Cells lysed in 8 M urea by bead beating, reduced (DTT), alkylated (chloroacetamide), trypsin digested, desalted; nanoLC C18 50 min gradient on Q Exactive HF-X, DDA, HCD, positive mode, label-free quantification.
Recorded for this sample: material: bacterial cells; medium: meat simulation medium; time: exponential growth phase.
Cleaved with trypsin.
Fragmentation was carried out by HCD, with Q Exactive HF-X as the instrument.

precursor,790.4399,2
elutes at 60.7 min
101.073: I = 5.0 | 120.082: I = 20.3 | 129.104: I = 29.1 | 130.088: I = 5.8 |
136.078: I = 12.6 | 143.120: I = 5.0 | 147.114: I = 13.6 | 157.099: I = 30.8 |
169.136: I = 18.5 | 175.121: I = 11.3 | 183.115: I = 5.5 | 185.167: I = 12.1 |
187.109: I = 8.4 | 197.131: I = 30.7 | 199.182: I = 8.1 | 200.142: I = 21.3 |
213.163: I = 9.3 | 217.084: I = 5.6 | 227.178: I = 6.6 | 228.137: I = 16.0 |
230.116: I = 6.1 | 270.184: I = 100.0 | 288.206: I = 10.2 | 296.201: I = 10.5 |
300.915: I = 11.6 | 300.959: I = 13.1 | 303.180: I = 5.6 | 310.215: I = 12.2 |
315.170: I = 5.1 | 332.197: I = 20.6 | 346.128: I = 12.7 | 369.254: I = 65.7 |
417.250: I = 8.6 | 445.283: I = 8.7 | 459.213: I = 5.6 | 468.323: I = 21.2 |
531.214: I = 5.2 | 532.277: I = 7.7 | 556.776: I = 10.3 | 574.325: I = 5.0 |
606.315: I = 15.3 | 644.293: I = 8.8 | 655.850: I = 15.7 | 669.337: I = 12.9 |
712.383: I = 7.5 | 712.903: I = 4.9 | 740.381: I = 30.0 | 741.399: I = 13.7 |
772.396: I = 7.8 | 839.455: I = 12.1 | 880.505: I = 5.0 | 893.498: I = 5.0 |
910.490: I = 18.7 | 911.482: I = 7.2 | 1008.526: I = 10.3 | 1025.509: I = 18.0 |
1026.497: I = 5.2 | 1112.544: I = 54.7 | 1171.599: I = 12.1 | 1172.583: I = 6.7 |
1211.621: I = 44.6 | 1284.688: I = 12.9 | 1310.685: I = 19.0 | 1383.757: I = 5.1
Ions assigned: [(175.121, "y1+"), (288.206, "y2+"), (417.250, "y3+"), (532.277, "y4+"), (669.337, "y5+"), (740.381, "y6+"), (839.455, "y7+"), (910.490, "y8+"), (1025.509, "y9+"), (1112.544, "y10+"), (556.776, "y10++"), (1211.621, "y11+"), (606.315, "y11++"), (1310.685, "y12+"), (655.850, "y12++"), (712.383, "y13++"), (157.099, "b1+"), (270.184, "b2+"), (369.254, "b3+"), (468.323, "b4+"), (129.104, "a1+"), (185.167, "int. IV-CO"), (187.109, "int. VS"), (213.163, "int. IV")]
Proposed sequence: [Carbamyl]-IIVVSDAVAHDELR
Estimated confidence: 0.90
Precursor mass error: +18.1 ppm; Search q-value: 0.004; Neutral mass: 1578.865 Da; Residues whose order the peaks leave open: none